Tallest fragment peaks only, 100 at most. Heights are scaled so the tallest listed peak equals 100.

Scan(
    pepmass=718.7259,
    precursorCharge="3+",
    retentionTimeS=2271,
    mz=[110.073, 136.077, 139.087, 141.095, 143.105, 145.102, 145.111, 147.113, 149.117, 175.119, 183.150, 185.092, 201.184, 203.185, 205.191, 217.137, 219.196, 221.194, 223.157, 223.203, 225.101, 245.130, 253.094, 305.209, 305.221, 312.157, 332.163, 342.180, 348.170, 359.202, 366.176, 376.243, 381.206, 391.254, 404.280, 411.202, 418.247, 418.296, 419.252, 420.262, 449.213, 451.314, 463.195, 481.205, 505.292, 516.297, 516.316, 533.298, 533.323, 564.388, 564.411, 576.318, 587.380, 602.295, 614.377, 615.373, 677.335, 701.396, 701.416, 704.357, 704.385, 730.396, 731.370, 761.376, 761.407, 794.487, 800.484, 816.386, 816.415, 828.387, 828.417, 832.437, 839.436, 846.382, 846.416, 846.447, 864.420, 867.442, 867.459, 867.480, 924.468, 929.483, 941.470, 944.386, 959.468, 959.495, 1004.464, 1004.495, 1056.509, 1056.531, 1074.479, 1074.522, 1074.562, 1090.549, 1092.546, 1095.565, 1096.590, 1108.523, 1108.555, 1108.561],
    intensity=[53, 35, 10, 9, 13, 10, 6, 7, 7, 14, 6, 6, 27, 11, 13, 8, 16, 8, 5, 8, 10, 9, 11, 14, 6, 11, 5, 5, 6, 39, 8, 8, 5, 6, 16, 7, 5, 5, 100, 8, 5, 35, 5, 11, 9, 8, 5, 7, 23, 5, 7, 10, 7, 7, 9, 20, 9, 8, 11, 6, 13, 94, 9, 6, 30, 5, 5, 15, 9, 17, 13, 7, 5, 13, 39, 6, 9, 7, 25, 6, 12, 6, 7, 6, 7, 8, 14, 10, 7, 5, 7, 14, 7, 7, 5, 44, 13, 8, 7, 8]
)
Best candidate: (itraq8)-VEPSDNGPLFTELK(itraq8) [leaning, 65%] or something unlisted [doubtful, 35%]
Measured neutral mass: 2153.156 Da
Fragment matches:
451.314,y1
564.411,y2
794.487,y4
404.280,b1
533.323,b2
832.437,b5
867.442,y13-NH3++

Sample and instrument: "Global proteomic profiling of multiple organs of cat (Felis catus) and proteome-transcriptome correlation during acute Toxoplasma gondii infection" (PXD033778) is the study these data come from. The sample under study is from Felis catus. Recorded for this sample: time: 7 days post-infection. The protease used was trypsin. Acquisition was done on TripleTOF 5600.